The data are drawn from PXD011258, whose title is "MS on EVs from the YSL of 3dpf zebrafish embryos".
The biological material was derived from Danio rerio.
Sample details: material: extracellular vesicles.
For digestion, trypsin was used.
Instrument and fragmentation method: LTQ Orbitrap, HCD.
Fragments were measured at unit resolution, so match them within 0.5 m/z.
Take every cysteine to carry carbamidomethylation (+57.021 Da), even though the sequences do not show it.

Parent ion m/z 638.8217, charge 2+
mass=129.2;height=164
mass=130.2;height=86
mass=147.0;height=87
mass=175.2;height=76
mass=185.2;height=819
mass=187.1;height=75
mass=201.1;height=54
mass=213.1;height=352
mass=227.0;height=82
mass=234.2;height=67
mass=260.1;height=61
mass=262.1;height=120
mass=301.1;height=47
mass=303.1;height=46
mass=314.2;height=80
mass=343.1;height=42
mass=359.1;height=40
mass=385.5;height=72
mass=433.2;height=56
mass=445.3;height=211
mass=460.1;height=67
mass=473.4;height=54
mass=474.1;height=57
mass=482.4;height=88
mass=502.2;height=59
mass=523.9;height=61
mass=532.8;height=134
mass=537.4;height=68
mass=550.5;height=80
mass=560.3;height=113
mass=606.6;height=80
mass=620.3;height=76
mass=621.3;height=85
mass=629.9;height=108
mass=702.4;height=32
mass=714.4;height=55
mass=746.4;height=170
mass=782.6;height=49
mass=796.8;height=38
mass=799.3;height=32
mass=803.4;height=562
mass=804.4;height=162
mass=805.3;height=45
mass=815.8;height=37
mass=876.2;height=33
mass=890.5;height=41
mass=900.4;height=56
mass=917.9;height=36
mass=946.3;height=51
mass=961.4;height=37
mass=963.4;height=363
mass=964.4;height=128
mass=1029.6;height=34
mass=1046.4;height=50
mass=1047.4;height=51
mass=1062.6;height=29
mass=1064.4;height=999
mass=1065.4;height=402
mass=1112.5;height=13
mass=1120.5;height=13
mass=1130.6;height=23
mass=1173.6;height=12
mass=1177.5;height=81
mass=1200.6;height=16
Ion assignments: 147.0 (y1) | 260.1 (y2) | 445.3 (y4) | 560.3 (y5) | 746.4 (y6) | 803.4 (y7) | 963.4 (y8) | 482.4 (y8^2) | 1064.4 (y9) | 532.8 (y9^2) | 1177.5 (y10) | 213.1 (b2) | 314.2 (b3) | 474.1 (b4) | 1130.6 (b10) | 129.2 (y1-H2O) | 946.3 (y8-NH3) | 1046.4 (y9-H2O) | 1047.4 (y9-NH3) | 1112.5 (b10-H2O) | 185.2 (a2) | 629.9 (parent-H2O^2) | 804.4 (y7 M+1) | 964.4 (y8 M+1) | 1065.4 (y9 M+1)
Plausible peptides:
* VITCGWDGQIK (high, 99%)
Elemental formula: C56H89N15O17S | Monoisotopic mass: 1275.6282 Da | Error: +0.5 ppm | Explained intensity: 72% | Cleavages seen: 9 of 10 | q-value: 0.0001 | Taxon: Danio rerio | Precursor neutral mass: 1275.629 Da